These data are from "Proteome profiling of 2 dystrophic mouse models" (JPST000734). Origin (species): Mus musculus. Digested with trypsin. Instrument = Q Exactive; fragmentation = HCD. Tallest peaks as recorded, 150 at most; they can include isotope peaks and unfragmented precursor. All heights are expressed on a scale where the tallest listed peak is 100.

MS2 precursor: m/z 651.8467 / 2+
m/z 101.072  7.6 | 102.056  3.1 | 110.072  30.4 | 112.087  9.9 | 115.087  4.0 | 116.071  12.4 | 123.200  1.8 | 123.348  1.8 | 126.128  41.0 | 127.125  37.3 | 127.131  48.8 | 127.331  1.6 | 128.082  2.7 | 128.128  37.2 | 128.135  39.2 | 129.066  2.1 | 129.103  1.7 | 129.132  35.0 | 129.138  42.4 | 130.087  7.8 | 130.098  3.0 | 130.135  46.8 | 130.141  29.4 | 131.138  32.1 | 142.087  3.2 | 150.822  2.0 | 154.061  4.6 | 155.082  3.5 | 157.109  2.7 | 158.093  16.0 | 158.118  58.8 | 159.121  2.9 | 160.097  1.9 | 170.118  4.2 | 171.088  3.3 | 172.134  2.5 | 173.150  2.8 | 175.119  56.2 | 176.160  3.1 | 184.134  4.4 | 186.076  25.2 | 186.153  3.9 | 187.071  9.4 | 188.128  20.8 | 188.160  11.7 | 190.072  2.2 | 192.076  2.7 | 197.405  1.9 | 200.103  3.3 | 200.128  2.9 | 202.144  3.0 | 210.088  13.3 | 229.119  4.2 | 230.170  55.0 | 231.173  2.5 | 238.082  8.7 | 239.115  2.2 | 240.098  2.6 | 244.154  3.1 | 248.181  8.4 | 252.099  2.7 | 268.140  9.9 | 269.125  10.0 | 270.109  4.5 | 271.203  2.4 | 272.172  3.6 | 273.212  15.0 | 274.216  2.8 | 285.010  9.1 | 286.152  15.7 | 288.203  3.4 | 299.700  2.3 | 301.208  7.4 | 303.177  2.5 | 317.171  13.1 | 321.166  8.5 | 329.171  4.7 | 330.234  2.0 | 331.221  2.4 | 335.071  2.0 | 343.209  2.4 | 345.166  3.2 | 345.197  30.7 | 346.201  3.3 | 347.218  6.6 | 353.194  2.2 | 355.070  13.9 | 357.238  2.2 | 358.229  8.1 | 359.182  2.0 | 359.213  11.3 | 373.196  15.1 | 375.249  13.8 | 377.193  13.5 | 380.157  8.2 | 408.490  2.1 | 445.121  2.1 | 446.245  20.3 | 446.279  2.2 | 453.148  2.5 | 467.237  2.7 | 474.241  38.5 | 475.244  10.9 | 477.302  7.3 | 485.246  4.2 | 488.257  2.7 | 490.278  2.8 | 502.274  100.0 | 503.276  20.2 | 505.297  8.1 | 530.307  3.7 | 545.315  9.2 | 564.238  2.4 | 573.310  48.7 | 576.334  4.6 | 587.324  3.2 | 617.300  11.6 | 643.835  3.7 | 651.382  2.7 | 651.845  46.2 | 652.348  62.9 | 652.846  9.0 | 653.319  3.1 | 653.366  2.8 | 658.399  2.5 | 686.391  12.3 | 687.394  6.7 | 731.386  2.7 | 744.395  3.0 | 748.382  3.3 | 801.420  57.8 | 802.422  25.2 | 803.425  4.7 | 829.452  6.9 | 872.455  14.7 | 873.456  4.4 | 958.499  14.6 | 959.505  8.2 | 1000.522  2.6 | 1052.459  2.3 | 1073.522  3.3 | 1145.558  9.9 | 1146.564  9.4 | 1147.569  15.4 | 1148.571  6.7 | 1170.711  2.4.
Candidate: [+229.1629]-DEVLDAQQR (near certain)
Modifications: a TMT 6/10/11-plex tag on the N-terminus | Calculated monoisotopic mass: 1301.6778 Da | Intensity explained: 66% | Cleavages seen: 8 of 8 | Source protein: Nitric oxide synthase 3 (Nos3, P70313) | Location: 1058-1066 | Protein's organism: Mus musculus | Order not shown by the fragments: none
Ion assignments:
  502.274 y4
  652.348 parent++ isotope
  801.420 b5
  175.119 y1
  230.170 cleaved tag
  127.131 reporter ion
  573.310 b3
  130.135 reporter ion
  651.845 parent++
  129.138 reporter ion
  126.128 reporter ion
  128.135 reporter ion
  474.241 b2
  127.125 reporter ion
  128.128 reporter ion
  129.132 reporter ion
  131.138 reporter ion
  345.197 b1
  130.141 reporter ion
  802.422 b5 isotope
  446.245 a2
  503.276 y4 isotope
  158.093 y1-NH3
  286.152 y2-NH3
  872.455 b6
  958.499 y8
  686.391 b4
  617.300 y5
  475.244 b2 isotope
  112.087 R-NH3 immonium
  187.071 DA internal
  545.315 a3
  652.846 parent++ 2nd isotope
  959.505 y8 isotope
  101.072 Q immonium
  829.452 y7
  687.394 b4 isotope
  803.425 b5 2nd isotope
  873.456 b6 isotope
  229.119 EV internal
  485.246 y4-NH3
  346.201 b1 isotope
  200.103 AQ internal
  102.056 E immonium
  157.109 y1-H2O
  1000.522 b7
  303.177 y2
  658.399 a4
  231.173 cleaved tag isotope